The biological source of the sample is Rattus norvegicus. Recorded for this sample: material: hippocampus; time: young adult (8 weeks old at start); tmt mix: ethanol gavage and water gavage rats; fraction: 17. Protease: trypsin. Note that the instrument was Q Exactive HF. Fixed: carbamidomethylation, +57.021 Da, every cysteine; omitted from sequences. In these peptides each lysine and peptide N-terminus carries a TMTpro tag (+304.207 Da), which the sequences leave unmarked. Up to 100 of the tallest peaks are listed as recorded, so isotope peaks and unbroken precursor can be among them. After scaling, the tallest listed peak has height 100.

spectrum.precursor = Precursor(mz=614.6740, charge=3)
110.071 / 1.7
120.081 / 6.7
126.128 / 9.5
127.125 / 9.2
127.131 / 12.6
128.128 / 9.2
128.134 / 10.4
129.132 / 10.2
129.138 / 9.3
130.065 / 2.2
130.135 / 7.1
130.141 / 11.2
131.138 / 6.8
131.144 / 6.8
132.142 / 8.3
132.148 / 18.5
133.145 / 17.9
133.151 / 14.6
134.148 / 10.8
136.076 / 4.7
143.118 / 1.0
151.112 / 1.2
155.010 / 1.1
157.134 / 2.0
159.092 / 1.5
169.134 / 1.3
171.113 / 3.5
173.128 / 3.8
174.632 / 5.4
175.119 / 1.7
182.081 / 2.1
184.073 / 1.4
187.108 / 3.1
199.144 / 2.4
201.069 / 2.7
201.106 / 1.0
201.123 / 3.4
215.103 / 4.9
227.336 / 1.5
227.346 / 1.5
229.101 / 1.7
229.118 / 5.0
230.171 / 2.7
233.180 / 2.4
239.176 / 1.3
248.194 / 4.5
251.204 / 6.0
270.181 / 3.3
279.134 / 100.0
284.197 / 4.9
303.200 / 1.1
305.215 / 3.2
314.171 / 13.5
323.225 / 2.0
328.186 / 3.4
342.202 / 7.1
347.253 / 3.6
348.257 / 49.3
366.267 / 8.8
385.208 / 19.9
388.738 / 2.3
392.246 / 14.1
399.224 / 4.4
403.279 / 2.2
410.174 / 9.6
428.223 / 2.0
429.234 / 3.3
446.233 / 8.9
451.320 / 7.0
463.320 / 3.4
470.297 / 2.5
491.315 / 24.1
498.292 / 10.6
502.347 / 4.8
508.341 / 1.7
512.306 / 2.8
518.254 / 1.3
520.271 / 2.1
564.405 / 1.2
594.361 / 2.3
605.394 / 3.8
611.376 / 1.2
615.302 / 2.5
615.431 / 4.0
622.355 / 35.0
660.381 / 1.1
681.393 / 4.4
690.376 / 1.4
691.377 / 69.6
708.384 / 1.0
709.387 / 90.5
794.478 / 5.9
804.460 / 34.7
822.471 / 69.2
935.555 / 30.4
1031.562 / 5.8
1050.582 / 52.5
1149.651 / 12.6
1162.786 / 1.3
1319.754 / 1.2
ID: SVMSIIDVVAIMPY
Match confidence: 99%
Mods: only the fixed ones
Elemental formula: C78[13C]7H141N15[15N]2O23S2
Theoretical neutral mass: 1841.0003 Da
Share of listed intensity explained: 81%
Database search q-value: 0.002
Precursor neutral mass: 1841.000 Da
Peptide ends: one end was not made by the enzyme
Order not fixed by the main ion series: V9-A10
Peak annotations: {"182.081": "y1", "279.134": "y2", "410.174": "y3", "392.246": "b1", "491.315": "b2", "622.355": "b3", "709.387": "b4", "822.471": "b5", "935.555": "b6", "1050.582": "b7", "1149.651": "b8", "1319.754": "b10", "691.377": "b4-18", "804.460": "b5-18", "463.320": "a2", "594.361": "a3", "681.393": "a4", "794.478": "a5", "143.118": "VA-28 internal", "171.113": "VA internal", "173.128": "SI-28 internal", "187.108": "DV-28 internal", "199.144": "VV internal", "201.106": "MP-28 internal", "201.123": "SI internal", "215.103": "DV internal", "229.101": "MP internal", "229.118": "ID internal", "270.181": "VVA internal", "284.197": "VAI internal", "314.171": "DVV internal", "328.186": "IDV internal", "342.202": "IID internal", "385.208": "DVVA internal", "429.234": "SIID internal", "136.076": "imm(Y)", "305.215": "cleaved tag", "126.128": "tag reporter", "127.125": "tag reporter", "127.131": "tag reporter", "128.128": "tag reporter", "128.134": "tag reporter", "129.132": "tag reporter", "129.138": "tag reporter", "130.135": "tag reporter", "130.141": "tag reporter", "131.138": "tag reporter", "131.144": "tag reporter", "132.142": "tag reporter", "132.148": "tag reporter", "133.145": "tag reporter", "133.151": "tag reporter", "134.148": "tag reporter"}